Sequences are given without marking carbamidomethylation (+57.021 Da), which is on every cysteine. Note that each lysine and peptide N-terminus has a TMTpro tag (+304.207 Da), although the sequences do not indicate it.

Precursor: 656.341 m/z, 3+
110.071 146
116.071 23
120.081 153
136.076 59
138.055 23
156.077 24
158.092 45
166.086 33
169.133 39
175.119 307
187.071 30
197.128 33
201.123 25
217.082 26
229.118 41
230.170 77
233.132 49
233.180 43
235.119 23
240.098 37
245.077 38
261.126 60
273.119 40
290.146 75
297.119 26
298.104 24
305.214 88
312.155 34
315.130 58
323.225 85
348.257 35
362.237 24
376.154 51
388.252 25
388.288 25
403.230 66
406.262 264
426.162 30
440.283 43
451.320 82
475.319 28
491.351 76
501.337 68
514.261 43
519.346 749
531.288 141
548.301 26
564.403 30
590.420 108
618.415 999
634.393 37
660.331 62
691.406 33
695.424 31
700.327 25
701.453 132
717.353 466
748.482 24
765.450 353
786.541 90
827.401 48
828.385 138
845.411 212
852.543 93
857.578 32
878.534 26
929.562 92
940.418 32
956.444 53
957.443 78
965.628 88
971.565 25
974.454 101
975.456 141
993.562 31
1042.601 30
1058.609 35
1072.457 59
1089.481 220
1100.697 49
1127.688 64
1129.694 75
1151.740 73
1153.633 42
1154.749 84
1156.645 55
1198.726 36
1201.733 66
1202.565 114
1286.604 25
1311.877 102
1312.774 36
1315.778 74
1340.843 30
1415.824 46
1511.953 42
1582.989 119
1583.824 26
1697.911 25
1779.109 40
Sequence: TLVM[+15.9949]LDEQGEQLDR, 0.99
Mods: oxidation on M4
Molecular formula: C76[13C]7H140N20[15N]2O30S
Monoisotopic mass: 1966.0002 Da
Matched intensity: 65%
Backbone bonds with an ion: 13 of 13
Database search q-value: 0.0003
Fragment assignments: [(158.092, "y(1)-NH3"), (175.119, "y(1)"), (187.071, "int GE"), (201.123, "int LD-CO"), (217.082, "int DE-CO"), (229.118, "int LD"), (233.132, "int M[+15.9949]L-CO"), (245.077, "int DE"), (261.126, "int M[+15.9949]L"), (273.119, "y(2)-NH3"), (290.146, "y(2)"), (297.119, "int EQG-H2O"), (305.214, "cleaved tag"), (315.130, "int EQG"), (376.154, "int M[+15.9949]LD"), (403.230, "y(3)"), (406.262, "b(1)"), (491.351, "a(2)"), (501.337, "b(2)-H2O"), (514.261, "y(4)-NH3"), (519.346, "b(2)"), (531.288, "y(4)"), (590.420, "a(3)"), (618.415, "b(3)"), (660.331, "y(5)"), (700.327, "y(6)-NH3"), (701.453, "b(4)-CH4SO"), (717.353, "y(6)"), (765.450, "b(4)"), (827.401, "y(7)-H2O"), (828.385, "y(7)-NH3"), (845.411, "y(7)"), (878.534, "b(5)"), (929.562, "b(6)-CH4SO"), (956.444, "y(8)-H2O"), (974.454, "y(8)"), (993.562, "b(6)"), (1058.609, "b(7)-CH4SO"), (1072.457, "y(9)-NH3"), (1089.481, "y(9)"), (1202.565, "y(10)")]

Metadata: Origin (species): Rattus norvegicus. The sample: material: hippocampus; time: aged (70 weeks old at start); tmt mix: ethanol gavage and water gavage rats; fraction: 18. Protein cleavage by trypsin. Note that the instrument was Q Exactive HF.